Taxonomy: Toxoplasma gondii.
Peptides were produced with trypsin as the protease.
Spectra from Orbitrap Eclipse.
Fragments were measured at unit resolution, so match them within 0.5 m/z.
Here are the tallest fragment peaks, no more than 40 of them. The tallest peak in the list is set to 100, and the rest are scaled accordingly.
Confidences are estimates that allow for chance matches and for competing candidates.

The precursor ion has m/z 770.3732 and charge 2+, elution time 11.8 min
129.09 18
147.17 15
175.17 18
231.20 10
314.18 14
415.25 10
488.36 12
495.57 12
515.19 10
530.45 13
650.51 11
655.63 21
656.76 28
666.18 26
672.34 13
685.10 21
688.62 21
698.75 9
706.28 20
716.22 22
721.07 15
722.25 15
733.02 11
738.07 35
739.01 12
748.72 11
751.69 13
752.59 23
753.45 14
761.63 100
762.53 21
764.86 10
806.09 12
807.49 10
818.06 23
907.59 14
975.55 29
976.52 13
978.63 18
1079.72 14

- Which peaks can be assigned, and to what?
  p-H2O++ 761.63 | y12++ 655.63 | y9 978.63 | y1 147.17 | y10 1079.72 | b3-H2O 314.18 | y8 907.59 | y6 650.51 | b2 231.20

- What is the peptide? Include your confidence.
  ETTETAKETTETAK
Est. probability: 99%

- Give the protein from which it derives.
  Cell division protein CDC48AP (CDC48AP, A0A125YJG8), residues 1014 to 1027.

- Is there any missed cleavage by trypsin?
  It contains 1, located after K7.

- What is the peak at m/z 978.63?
  Ion: y9. m/z: 978.63. Corresponds to the last 9 residues (AKETTETAK), charge 1+.

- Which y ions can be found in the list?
  y1, y6, y8, y9, y10 and y12.